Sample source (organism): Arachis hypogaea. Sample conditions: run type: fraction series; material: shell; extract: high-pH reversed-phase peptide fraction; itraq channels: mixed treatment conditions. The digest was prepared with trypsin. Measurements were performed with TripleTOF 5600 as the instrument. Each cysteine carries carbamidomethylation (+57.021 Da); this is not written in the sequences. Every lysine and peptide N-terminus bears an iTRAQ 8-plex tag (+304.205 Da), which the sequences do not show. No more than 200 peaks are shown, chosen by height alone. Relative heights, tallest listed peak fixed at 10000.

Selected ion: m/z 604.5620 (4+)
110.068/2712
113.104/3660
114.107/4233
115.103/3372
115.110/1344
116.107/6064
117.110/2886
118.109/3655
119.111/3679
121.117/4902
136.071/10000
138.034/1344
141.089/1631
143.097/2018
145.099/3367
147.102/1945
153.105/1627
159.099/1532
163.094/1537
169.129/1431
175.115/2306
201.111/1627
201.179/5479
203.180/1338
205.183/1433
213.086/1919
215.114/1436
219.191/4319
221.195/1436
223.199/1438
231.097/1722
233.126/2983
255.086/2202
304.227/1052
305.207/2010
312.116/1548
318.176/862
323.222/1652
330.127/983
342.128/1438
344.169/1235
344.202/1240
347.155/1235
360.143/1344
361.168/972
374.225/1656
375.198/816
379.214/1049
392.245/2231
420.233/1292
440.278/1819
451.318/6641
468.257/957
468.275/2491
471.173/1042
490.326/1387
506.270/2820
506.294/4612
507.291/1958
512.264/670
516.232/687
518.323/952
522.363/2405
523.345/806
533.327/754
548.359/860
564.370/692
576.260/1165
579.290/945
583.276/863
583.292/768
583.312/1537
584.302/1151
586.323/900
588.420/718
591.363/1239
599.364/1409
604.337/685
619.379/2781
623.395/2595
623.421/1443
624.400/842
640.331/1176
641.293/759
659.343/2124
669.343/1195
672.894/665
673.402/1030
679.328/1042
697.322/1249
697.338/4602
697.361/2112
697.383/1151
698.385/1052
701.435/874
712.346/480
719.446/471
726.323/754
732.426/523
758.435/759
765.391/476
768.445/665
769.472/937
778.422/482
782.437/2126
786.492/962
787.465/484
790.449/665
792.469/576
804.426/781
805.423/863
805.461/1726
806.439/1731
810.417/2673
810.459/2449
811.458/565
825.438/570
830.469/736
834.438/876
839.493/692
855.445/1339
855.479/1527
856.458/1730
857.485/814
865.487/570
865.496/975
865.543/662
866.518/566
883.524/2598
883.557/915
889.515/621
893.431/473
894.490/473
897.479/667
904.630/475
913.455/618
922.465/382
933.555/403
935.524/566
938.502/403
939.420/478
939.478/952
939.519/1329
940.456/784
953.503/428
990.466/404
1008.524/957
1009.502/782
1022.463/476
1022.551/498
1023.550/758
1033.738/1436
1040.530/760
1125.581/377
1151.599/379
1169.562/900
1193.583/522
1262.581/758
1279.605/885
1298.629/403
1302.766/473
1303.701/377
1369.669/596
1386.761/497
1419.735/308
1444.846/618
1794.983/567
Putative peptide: YN[Deamidated]GGLETEEAYPYTAK (confident)
Mods: deamidation on N2
Matched intensity: 29%
Bond coverage: 13 of 15
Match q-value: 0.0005
From protein: Cysteine proteinase (Ahy_A01g001703, A0A445EPK8)
Protein positions: 213-228
Measured neutral mass: 2414.219 Da
Order not shown by the fragments: A10-Y11, P12-Y13
Labelled peaks:
- 451.318: y1
- 522.363: y2
- 623.395: y3
- 883.524: y5
- 468.275: b1
- 583.312: b2
- 640.331: b3
- 697.338: b4
- 810.417: b5
- 939.478: b6
- 1040.530: b7
- 1169.562: b8
- 1298.629: b9
- 768.445: y4-H2O
- 865.496: y5-H2O
- 679.328: b4-H2O
- 440.278: a1
- 782.437: a5
- 113.104: reporter ion
- 114.107: reporter ion
- 115.103: reporter ion
- 115.110: reporter ion
- 116.107: reporter ion
- 117.110: reporter ion
- 118.109: reporter ion
- 119.111: reporter ion
- 121.117: reporter ion
- 624.400: y3 isotope